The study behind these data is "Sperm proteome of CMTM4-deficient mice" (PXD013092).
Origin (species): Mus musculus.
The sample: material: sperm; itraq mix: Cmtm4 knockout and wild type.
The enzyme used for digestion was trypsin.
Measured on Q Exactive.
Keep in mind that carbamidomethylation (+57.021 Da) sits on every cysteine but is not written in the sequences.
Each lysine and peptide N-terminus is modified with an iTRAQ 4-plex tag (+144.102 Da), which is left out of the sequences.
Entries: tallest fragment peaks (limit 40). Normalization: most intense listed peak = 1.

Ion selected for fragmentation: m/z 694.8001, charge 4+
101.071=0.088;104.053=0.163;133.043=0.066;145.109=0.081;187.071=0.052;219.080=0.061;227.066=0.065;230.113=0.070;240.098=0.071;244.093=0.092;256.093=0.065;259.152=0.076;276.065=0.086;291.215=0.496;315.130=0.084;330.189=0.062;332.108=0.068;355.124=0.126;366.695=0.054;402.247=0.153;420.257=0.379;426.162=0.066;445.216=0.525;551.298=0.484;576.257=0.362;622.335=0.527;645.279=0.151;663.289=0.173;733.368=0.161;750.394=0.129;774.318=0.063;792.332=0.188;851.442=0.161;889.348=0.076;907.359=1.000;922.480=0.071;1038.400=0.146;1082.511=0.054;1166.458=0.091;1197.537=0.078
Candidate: NADMSEDMQQDAVDCATQAMEK (confidence 99%)
Mods: only the fixed ones | Error: +0.5 ppm | Intensity explained: 94% | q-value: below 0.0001 | Source protein: Dynein light chain 2, cytoplasmic (Dynll2, Q9D0M5) | Location: 10-31 | Organism: Mus musculus | Precursor neutral mass: 2775.171 Da
Ion assignments: y1 = 291.215 | y2 = 420.257 | y3 = 551.298 | y4 = 622.335 | y5 = 750.394 | y6 = 851.442 | y7 = 922.480 | y8 = 1082.511 | y9 = 1197.537 | b1 = 259.152 | b2 = 330.189 | b3 = 445.216 | b4 = 576.257 | b5 = 663.289 | b6 = 792.332 | b7 = 907.359 | b8 = 1038.400 | b9 = 1166.458 | y2-H2O = 402.247 | y5-NH3 = 733.368 | y5-H2O(2+) = 366.695 | b5-H2O = 645.279 | b6-H2O = 774.318 | b7-H2O = 889.348 | int AD = 187.071 | int MS = 219.080 | int TQ = 230.113 | int QD = 244.093 | int DC = 276.065 | int QDA = 315.130 | int SED = 332.108 | immonium Q = 101.071 | immonium M = 104.053 | immonium C(cam) = 133.043 | cleaved tag = 145.109